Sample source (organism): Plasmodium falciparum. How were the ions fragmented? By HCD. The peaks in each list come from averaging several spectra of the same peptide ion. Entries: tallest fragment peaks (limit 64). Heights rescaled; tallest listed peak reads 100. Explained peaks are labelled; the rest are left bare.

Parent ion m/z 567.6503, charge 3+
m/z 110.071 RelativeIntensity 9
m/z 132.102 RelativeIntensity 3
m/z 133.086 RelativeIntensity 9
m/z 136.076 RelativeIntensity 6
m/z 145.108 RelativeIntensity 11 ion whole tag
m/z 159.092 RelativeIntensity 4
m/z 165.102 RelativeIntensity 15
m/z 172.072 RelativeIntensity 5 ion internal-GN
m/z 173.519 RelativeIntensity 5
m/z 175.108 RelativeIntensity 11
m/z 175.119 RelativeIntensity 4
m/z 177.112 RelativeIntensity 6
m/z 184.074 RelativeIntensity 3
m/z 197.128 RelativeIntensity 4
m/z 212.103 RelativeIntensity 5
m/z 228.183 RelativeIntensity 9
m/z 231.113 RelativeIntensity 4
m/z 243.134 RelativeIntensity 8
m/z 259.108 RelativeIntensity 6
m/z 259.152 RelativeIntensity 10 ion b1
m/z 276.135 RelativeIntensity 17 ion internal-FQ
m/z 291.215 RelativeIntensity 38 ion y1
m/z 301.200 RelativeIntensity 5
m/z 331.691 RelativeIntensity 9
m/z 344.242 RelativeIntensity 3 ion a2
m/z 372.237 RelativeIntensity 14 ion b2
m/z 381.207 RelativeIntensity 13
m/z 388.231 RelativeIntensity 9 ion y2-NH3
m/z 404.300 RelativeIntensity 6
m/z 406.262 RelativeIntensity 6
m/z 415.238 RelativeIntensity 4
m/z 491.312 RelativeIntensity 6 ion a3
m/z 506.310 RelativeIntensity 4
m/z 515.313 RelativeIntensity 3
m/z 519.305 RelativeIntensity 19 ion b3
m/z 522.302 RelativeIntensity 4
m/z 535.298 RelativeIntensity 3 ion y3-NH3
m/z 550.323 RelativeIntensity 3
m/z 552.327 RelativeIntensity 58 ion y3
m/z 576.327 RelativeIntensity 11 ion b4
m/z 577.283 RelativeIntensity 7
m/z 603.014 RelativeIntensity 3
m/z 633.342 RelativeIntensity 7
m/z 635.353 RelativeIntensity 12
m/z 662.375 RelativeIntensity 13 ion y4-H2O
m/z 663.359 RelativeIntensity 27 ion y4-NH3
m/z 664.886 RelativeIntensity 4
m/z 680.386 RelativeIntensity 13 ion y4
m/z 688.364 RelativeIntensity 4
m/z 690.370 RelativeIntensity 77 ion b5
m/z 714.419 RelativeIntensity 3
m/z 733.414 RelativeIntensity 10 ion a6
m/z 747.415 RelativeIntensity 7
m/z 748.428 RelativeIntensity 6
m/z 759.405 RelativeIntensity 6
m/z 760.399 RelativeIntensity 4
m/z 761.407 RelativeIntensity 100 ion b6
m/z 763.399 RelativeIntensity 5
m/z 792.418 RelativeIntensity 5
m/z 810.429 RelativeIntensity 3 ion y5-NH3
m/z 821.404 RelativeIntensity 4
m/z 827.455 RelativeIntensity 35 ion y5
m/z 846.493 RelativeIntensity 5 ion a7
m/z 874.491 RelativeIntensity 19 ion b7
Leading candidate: [iTRAQ4plex]-NLFGNAIFQFNK[iTRAQ4plex] (0.99)
Modified residues: an iTRAQ 4-plex tag on the N-terminus and an iTRAQ 4-plex tag on K12
Formula: C75[13C]6H121N19[15N]2O19
Explained intensity: 67%